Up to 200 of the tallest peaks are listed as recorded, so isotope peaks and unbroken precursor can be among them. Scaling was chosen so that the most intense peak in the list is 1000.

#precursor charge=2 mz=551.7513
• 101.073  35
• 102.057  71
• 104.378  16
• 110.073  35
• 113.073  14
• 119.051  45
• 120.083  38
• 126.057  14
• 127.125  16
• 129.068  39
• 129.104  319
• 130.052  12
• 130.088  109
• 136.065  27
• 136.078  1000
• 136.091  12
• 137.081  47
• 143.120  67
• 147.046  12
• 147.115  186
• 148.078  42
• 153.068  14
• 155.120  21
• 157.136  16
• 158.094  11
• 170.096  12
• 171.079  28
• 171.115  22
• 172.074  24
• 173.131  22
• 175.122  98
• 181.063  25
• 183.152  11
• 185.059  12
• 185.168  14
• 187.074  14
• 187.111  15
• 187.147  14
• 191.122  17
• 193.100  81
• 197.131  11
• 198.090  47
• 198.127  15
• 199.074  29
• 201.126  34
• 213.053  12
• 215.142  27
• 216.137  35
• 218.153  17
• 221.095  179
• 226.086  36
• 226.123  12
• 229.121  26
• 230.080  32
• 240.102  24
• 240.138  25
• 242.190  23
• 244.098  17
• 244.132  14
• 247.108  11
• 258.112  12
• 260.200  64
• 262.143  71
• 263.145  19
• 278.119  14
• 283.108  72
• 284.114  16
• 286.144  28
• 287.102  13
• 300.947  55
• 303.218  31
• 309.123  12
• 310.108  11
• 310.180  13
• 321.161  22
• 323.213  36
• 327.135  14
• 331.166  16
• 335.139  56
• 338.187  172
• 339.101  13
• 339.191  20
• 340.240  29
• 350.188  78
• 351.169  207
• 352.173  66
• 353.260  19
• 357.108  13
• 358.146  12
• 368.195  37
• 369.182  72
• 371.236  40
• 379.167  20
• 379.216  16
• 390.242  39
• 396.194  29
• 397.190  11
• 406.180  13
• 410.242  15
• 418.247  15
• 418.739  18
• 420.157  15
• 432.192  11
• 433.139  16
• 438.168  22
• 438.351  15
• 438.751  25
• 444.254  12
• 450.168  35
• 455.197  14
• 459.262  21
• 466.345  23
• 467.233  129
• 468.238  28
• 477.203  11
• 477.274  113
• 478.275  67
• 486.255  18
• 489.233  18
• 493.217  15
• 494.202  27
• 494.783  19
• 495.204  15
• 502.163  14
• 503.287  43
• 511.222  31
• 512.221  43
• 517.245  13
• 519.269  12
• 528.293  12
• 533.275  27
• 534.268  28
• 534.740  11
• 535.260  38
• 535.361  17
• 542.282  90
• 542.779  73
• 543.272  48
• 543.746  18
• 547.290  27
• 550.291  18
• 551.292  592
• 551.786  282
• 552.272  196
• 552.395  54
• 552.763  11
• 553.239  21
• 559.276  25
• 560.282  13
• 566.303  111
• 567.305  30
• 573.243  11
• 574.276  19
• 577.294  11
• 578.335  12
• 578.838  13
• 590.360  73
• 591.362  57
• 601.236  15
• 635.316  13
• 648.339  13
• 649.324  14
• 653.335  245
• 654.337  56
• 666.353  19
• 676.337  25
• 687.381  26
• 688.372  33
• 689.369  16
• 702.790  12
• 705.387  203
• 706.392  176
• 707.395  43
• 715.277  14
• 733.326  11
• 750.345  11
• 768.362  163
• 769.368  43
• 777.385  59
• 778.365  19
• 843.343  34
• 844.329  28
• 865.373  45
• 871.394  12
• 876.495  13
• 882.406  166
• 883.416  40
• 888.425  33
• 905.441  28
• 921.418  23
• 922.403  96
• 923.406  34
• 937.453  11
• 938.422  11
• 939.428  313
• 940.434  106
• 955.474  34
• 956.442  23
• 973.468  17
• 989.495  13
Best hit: YGNDSVEYR [high, 99%]
Mods: none | Precursor mass error: +13.9 ppm | Cleavages seen: 8 of 8 | Organism: Brochothrix thermosphacta
Labelled peaks: 102.057: immonium E, 136.078: immonium Y, 137.081: immonium Y+i, 158.094: y(1)-NH3, 172.074: int(GN), 175.122: y(1), 187.111: int(SV), 193.100: a(2), 201.126: int(VE-CO), 221.095: b(2), 229.121: int(VE), 230.080: int(ND), 287.102: int(GND), 321.161: y(2)-NH3, 335.139: b(3), 338.187: y(2), 339.191: y(2)+i, 433.139: b(4)-NH3, 450.168: b(4), 467.233: y(3), 468.238: y(3)+i, 566.303: y(4), 567.305: y(4)+i, 653.335: y(5), 654.337: y(5)+i, 768.362: y(6), 769.368: y(6)+i, 865.373: y(7)-NH3, 882.406: y(7), 883.416: y(7)+i, 921.418: y(8)-H2O, 922.403: y(8)-NH3, 923.406: y(8)-NH3+i, 939.428: y(8), 940.434: y(8)+i

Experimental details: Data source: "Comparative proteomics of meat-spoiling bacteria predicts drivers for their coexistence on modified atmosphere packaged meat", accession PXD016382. Conditions of this sample: material: bacterial cells; medium: meat simulation medium; time: exponential growth phase. The enzyme used for digestion was trypsin. Note that the data were acquired on Q Exactive HF-X with HCD fragmentation.